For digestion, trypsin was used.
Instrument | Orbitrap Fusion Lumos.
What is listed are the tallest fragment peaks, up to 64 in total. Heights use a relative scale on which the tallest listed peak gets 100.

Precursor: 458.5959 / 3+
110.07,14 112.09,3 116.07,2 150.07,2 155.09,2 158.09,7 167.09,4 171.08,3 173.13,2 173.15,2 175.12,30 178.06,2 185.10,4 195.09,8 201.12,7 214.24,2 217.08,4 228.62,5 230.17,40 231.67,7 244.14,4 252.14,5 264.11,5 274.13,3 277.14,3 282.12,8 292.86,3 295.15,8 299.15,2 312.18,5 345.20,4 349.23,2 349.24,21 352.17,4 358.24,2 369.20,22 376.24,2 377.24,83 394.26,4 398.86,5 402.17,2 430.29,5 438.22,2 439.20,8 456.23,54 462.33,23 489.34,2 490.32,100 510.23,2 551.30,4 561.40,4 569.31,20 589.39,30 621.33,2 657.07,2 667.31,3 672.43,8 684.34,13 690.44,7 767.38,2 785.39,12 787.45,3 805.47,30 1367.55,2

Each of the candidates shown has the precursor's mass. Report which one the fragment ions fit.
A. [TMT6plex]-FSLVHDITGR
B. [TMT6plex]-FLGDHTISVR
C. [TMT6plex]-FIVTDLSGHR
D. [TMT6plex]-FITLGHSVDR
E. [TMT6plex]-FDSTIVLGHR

Candidate C. For the b and y ions, the match counts are 2 for A, 3 for B, 14 for C, 3 for D and 5 for E.

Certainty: high
Explained peaks: 110.07 imm(H), 112.09 imm(R-NH3), 158.09 y1-NH3, 167.09 GH-CO internal, 173.13 VT-CO internal, 175.12 y1, 185.10 y3^2+, 195.09 GH internal, 201.12 VT internal, 217.08 TD internal, 228.62 y4^2+, 230.17 whole tag, 264.11 SGH-H2O internal, 282.12 SGH internal, 295.15 y2-NH3, 312.18 y2, 349.24 a1, 352.17 y3-NH3, 369.20 y3, 377.24 b1, 438.22 y4-H2O, 439.20 y4-NH3, 456.23 y4, 462.33 a2, 490.32 b2, 551.30 y5-H2O, 561.40 a3, 569.31 y5, 589.39 b3, 667.31 y6-NH3, 672.43 b4-H2O, 684.34 y6, 690.44 b4, 767.38 y7-H2O, 785.39 y7, 787.45 b5-H2O, 805.47 b5